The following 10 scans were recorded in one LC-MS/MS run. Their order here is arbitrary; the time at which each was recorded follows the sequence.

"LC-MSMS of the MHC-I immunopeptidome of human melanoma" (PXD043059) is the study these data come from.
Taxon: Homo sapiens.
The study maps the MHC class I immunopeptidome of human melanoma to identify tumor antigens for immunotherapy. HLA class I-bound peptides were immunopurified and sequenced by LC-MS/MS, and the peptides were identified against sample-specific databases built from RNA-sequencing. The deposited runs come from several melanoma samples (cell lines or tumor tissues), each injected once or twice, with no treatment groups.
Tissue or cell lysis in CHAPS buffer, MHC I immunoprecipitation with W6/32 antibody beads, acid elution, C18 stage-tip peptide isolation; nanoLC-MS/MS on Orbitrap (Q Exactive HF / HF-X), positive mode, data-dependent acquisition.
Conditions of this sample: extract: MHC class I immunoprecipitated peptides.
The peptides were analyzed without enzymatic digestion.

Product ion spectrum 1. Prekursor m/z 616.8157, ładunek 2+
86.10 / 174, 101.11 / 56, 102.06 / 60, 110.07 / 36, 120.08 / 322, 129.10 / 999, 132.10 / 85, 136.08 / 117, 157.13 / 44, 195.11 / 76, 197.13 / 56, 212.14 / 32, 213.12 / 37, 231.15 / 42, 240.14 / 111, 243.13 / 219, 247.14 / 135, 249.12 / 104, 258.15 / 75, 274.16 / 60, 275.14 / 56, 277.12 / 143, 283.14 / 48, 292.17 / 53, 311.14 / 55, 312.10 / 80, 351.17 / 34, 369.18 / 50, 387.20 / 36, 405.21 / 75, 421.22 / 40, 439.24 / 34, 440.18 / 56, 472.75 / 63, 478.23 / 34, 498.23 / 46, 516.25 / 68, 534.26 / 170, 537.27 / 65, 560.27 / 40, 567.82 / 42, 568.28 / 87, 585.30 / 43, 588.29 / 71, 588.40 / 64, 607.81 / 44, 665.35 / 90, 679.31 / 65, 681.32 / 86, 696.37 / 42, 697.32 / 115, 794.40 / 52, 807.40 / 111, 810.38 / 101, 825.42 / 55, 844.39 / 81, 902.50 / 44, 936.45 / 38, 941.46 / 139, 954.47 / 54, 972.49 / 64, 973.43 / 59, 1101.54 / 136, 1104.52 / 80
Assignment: KYFGLSEFIE, 0.99
Labelled peaks: 794.40: y7 | 941.46: y8 | 1104.52: y9 | 292.17: b2 | 439.24: b3 | 696.37: b6 | 825.42: b7 | 972.49: b8 | 243.13: y2-H2O | 274.16: b2-H2O | 275.14: b2-NH3 | 421.22: b3-H2O | 807.40: b7-H2O | 954.47: b8-H2O | 478.23: b8-NH3++ | 101.11: a1 | 607.81: precursor-H2O++ | 240.14: internal GLS-H2O | 258.15: internal GLS | 405.21: internal FGLS | 86.10: immonium L/I | 102.06: immonium E | 120.08: immonium F | 136.08: immonium Y
RT: 65.8 min

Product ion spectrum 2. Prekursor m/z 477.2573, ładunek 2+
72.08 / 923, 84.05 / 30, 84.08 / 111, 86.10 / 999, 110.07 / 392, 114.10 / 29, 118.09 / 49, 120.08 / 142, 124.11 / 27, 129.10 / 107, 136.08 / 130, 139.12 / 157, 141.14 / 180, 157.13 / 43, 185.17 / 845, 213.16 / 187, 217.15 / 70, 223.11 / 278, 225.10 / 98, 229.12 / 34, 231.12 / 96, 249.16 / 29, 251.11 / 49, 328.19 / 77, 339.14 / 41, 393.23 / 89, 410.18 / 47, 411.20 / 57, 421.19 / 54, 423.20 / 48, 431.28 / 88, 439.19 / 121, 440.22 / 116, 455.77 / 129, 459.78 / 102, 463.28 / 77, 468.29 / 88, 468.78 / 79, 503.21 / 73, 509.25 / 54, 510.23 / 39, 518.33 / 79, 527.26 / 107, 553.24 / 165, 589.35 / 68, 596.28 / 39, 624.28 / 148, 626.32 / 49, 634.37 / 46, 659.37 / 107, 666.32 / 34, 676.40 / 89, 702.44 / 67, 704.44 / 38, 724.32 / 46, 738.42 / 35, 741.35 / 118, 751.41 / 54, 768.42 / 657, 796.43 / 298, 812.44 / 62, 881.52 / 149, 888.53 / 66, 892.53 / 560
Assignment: VLDVSHNAV, 0.99
Labelled peaks: 118.09: y1 | 440.22: y4 | 527.26: y5 | 626.32: y6 | 741.35: y7 | 213.16: b2 | 328.19: b3 | 423.20: y4-NH3 | 509.25: y5-H2O | 510.23: y5-NH3 | 724.32: y7-NH3 | 185.17: a2 | 225.10: internal SH | 229.12: internal LD | 339.14: internal SHN | 410.18: internal SHNA | 439.19: internal DVSH | 72.08: immonium V | 86.10: immonium L/I | 110.07: immonium H
RT: 48.4 min

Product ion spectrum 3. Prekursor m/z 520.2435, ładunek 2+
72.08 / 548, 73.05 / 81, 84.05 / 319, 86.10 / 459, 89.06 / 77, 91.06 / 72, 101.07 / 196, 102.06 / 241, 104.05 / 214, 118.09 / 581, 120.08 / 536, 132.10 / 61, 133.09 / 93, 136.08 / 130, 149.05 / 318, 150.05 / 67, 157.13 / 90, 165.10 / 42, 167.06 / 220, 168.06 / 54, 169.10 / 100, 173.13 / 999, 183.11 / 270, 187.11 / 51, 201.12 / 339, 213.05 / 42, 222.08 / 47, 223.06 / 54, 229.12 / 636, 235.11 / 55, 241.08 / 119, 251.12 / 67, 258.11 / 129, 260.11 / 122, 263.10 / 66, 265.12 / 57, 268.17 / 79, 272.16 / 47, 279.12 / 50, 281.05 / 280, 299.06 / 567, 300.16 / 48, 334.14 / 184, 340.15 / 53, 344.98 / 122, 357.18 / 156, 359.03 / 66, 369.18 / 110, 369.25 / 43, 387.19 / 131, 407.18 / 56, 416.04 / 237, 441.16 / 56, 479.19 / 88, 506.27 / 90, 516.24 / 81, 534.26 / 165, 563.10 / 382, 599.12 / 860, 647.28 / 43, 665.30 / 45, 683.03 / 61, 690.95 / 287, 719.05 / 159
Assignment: SLADFMQEV, 0.99
Labelled peaks: 118.09: y1 | 201.12: b2 | 272.16: b3 | 387.19: b4 | 534.26: b5 | 665.30: b6 | 229.12: y2-H2O | 357.18: y3-H2O | 183.11: b2-H2O | 369.18: b4-H2O | 647.28: b6-H2O | 173.13: a2 | 506.27: a5 | 235.11: internal DF-CO | 251.12: internal FM-CO | 258.11: internal QE | 260.11: internal MQ | 263.10: internal DF | 279.12: internal FM | 300.16: internal LAD | 334.14: internal ADF | 407.18: internal FMQ | 72.08: immonium V | 84.05: immonium E-H2O | 86.10: immonium L/I | 101.07: immonium Q | 102.06: immonium E | 104.05: immonium M | 120.08: immonium F
RT: 94.9 min

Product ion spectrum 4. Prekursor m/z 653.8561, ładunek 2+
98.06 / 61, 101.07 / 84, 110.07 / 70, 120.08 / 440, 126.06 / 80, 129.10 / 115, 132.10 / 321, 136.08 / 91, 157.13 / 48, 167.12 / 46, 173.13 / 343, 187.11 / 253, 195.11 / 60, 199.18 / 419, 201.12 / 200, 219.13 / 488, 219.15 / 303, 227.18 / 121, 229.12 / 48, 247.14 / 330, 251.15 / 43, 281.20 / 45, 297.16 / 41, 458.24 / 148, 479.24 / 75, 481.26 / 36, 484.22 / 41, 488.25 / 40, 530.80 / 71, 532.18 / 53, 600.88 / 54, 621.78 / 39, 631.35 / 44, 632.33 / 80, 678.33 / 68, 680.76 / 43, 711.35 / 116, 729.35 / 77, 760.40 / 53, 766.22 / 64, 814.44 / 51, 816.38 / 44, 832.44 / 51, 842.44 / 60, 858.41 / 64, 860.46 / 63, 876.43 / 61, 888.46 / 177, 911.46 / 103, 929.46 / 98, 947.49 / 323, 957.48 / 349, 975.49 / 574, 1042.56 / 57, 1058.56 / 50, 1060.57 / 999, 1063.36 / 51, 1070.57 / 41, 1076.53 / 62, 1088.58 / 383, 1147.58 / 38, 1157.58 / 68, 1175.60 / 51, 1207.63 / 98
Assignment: VFLDREQSISL, 0.99
Labelled peaks: 132.10: y1 | 219.13: y2 | 832.44: y7 | 947.49: y8 | 1060.57: y9 | 530.80: y9++ | 1207.63: y10 | 247.14: b2 | 631.35: b5 | 760.40: b6 | 888.46: b7 | 975.49: b8 | 488.25: b8++ | 1088.58: b9 | 1175.60: b10 | 201.12: y2-H2O | 814.44: y7-H2O | 929.46: y8-H2O | 1042.56: y9-H2O | 957.48: b8-H2O | 479.24: b8-H2O++ | 1070.57: b9-H2O | 1157.58: b10-H2O | 219.15: a2 | 860.46: a7 | 229.12: internal LD | 101.07: immonium Q | 120.08: immonium F
RT: 76.2 min

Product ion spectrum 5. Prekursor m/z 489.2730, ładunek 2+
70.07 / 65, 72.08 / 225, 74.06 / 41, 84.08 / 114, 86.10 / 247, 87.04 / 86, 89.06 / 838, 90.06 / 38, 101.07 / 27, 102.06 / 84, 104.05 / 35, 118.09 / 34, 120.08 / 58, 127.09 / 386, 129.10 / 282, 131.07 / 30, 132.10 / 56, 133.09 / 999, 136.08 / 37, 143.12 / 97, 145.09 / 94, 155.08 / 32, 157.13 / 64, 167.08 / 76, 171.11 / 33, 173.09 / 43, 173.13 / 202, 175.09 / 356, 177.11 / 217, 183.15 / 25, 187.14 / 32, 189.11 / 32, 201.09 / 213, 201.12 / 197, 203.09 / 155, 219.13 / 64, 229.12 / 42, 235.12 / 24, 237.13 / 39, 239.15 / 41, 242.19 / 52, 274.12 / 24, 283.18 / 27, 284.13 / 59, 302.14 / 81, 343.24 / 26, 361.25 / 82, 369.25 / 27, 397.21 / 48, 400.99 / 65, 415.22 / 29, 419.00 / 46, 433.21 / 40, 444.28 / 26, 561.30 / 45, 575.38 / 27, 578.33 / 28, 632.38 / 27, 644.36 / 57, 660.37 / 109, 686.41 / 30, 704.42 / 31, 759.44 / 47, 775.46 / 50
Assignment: AMAETLKTL, 0.99
Labelled peaks: 132.10: y1 | 361.25: y3 | 575.38: y5 | 704.42: y6 | 775.46: y7 | 203.09: b2 | 274.12: b3 | 343.24: y3-H2O | 686.41: y6-H2O | 175.09: a2 | 74.06: immonium T | 84.08: immonium K-NH3 | 86.10: immonium L/I | 102.06: immonium E | 104.05: immonium M
RT: 60.3 min

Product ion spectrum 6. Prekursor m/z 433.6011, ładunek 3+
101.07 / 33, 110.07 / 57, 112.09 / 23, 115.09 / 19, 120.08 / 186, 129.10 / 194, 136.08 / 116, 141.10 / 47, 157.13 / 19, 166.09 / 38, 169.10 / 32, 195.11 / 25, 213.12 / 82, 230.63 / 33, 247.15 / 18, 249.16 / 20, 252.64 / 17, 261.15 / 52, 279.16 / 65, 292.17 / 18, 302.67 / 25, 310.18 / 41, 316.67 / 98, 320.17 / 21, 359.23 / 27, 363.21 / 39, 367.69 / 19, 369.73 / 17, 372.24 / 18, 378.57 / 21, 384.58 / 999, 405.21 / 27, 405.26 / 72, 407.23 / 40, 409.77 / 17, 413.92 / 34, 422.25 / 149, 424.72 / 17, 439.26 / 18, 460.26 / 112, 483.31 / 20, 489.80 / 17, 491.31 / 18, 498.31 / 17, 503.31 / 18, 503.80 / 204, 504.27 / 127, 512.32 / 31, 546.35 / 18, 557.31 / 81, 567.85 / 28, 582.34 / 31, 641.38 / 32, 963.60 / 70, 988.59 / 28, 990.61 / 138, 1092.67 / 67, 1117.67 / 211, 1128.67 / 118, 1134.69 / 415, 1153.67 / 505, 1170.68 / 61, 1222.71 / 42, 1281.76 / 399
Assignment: KYLRRLFRF, 0.95
Labelled peaks: 166.09: y1 | 582.34: y4 | 369.73: y5++ | 1170.68: y8 | 359.23: b5++ | 439.26: y6-NH3++ | 990.61: y7-NH3 | 1153.67: y8-NH3 | 112.09: immonium R-NH3 | 120.08: immonium F | 136.08: immonium Y
RT: 55.1 min

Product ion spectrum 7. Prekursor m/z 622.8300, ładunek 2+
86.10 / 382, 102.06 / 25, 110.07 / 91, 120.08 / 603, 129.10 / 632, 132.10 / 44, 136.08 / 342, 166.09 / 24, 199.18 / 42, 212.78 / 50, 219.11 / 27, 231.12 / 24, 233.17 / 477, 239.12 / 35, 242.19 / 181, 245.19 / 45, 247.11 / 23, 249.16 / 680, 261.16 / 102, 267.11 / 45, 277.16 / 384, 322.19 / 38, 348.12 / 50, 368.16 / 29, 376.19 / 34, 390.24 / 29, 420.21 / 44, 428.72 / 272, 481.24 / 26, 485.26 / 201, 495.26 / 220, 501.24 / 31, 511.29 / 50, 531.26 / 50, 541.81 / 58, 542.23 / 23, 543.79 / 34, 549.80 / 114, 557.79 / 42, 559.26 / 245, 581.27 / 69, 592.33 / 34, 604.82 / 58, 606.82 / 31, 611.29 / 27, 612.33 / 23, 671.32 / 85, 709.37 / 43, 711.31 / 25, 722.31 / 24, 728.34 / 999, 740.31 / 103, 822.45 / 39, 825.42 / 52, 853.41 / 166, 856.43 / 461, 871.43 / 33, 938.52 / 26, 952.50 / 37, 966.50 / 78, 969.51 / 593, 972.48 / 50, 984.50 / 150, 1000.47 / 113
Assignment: FLDEKTHELL, 0.98
Labelled peaks: 132.10: y1 | 245.19: y2 | 511.29: y4 | 612.33: y5 | 984.50: y8 | 261.16: b2 | 376.19: b3 | 871.43: b7 | 1000.47: b8 | 966.50: y8-H2O | 853.41: b7-H2O | 233.17: a2 | 972.48: a8 | 368.16: internal THE | 481.24: internal THEL | 86.10: immonium L/I | 102.06: immonium E | 110.07: immonium H | 120.08: immonium F
RT: 64.1 min

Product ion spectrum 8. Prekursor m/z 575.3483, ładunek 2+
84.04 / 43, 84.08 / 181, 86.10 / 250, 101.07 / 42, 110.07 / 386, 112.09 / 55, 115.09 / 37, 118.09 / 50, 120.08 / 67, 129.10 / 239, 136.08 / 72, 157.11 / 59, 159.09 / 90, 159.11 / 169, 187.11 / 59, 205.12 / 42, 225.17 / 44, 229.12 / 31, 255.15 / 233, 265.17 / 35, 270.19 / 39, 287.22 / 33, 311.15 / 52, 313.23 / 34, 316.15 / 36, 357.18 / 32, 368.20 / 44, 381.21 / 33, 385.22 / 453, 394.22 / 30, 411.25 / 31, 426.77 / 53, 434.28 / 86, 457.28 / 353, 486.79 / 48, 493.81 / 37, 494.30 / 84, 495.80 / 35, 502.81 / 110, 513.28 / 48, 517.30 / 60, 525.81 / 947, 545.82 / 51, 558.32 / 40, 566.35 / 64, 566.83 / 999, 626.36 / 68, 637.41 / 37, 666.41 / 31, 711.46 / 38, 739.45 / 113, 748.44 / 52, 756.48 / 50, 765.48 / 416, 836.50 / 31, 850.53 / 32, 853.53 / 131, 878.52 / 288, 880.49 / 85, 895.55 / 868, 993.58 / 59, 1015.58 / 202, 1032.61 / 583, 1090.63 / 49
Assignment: RLDQLLRHV, 0.99
Labelled peaks: 118.09: y1 | 255.15: y2 | 411.25: y3 | 637.41: y5 | 765.48: y6 | 880.49: y7 | 993.58: y8 | 270.19: b2 | 385.22: b3 | 513.28: b4 | 626.36: b5 | 739.45: b6 | 895.55: b7 | 1032.61: b8 | 394.22: y3-NH3 | 748.44: y6-NH3 | 368.20: b3-NH3 | 878.52: b7-NH3 | 1015.58: b8-NH3 | 566.83: precursor-NH3++ | 229.12: internal LD | 357.18: internal LDQ | 84.04: immonium Q-NH3 | 86.10: immonium L/I | 101.07: immonium Q | 110.07: immonium H | 112.09: immonium R-NH3
RT: 57.8 min

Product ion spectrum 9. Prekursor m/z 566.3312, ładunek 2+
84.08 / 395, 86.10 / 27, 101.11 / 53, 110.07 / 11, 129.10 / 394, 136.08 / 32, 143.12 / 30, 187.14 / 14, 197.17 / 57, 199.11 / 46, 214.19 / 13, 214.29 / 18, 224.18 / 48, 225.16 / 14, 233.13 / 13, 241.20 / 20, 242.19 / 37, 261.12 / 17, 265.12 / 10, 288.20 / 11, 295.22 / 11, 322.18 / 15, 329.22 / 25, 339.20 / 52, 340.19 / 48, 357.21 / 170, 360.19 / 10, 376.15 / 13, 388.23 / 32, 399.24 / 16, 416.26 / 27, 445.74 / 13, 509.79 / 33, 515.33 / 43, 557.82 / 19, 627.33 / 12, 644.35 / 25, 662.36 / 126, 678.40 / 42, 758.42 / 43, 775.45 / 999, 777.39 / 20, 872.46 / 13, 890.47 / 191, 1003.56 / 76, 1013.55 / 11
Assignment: KLDPYVQRL, 0.99
Labelled peaks: 288.20: y2 | 416.26: y3 | 515.33: y4 | 678.40: y5 | 775.45: y6 | 388.23: y6++ | 890.47: y7 | 445.74: y7++ | 1003.56: y8 | 242.19: b2 | 357.21: b3 | 399.24: y3-NH3 | 758.42: y6-NH3 | 872.46: y7-H2O | 224.18: b2-H2O | 225.16: b2-NH3 | 339.20: b3-H2O | 340.19: b3-NH3 | 101.11: a1 | 214.19: a2 | 329.22: a3 | 557.82: precursor-NH3++ | 233.13: internal PY-CO | 261.12: internal PY | 360.19: internal PYV | 376.15: internal DPY | 644.35: internal PYVQR | 84.08: immonium K-NH3 | 86.10: immonium L/I | 136.08: immonium Y
RT: 54.1 min

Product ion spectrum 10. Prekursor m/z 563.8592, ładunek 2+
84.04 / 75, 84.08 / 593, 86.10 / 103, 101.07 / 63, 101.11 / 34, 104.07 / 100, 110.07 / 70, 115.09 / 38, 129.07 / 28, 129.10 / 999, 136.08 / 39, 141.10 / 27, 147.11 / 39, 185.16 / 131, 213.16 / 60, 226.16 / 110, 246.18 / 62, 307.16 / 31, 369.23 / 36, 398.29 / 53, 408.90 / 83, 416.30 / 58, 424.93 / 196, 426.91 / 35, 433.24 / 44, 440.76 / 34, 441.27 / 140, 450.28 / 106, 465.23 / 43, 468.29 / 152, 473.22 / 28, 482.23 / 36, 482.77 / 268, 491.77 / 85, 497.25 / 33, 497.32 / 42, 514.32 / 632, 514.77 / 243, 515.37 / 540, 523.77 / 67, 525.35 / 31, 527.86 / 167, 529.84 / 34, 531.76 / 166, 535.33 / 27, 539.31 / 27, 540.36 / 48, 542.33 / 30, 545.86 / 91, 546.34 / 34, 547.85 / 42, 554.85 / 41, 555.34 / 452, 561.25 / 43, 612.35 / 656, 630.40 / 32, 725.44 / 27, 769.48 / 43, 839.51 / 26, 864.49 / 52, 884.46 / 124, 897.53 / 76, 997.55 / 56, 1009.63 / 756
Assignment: VLQRDLRKV, 0.99
Labelled peaks: 246.18: y2 | 515.37: y4 | 630.40: y5 | 514.32: y8++ | 213.16: b2 | 497.32: b4 | 612.35: b5 | 441.27: b7++ | 1009.63: b8 | 769.48: y6-NH3 | 897.53: y7-NH3 | 185.16: a2 | 554.85: precursor-H2O++ | 555.34: precursor-NH3++ | 398.29: internal LRK | 84.04: immonium Q-NH3 | 84.08: immonium K-NH3 | 86.10: immonium L/I | 101.07: immonium Q | 101.11: immonium K
RT: 33.6 min